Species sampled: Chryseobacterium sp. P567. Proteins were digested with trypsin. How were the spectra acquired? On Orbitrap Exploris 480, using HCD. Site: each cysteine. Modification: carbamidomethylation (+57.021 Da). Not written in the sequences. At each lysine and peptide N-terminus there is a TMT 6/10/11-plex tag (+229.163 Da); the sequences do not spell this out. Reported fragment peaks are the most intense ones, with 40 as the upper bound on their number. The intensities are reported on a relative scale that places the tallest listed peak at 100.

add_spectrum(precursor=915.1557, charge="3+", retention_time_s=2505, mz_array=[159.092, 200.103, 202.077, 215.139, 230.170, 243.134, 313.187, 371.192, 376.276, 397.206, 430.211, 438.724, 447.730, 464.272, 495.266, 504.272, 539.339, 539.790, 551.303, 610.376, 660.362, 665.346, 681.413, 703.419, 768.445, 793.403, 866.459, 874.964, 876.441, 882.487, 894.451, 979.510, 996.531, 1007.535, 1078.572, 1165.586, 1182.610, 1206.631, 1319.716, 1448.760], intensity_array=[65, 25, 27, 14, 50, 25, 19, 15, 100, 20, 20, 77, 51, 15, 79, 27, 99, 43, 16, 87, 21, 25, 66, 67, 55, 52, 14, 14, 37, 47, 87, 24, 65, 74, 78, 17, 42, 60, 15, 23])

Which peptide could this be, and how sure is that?
SFSNQTLAQIELWNNSAAYK, confident

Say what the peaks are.
ion	m/z
y(1)+	376.276
y(2)+	539.339
y(3)+	610.376
b(6)+	894.451
b(8)+	1078.572
b(7)+	1007.535
y(4)+	681.413
imm W	159.092
y(7)+	996.531
b(9)+	1206.631
y(5)+	768.445
b(5)+	793.403
tag ion	230.170
y(6)+	882.487
y(8)+	1182.610
b(6)-H2O+	876.441
b(4)+	665.346
int. IE	243.134
int. AQ	200.103
y(7)-NH3+	979.510
b(11)+	1448.760
int. LAQ	313.187
y(8)-NH3+	1165.586
b(3)+	551.303
b(10)+	1319.716
int. QIE	371.192
b(2)+	464.272
int. TL	215.139
a(6)+	866.459

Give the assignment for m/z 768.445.
m/z 768.445 is labelled y(5)+, which refers to the last 5 residues (SAAYK), charge 1+.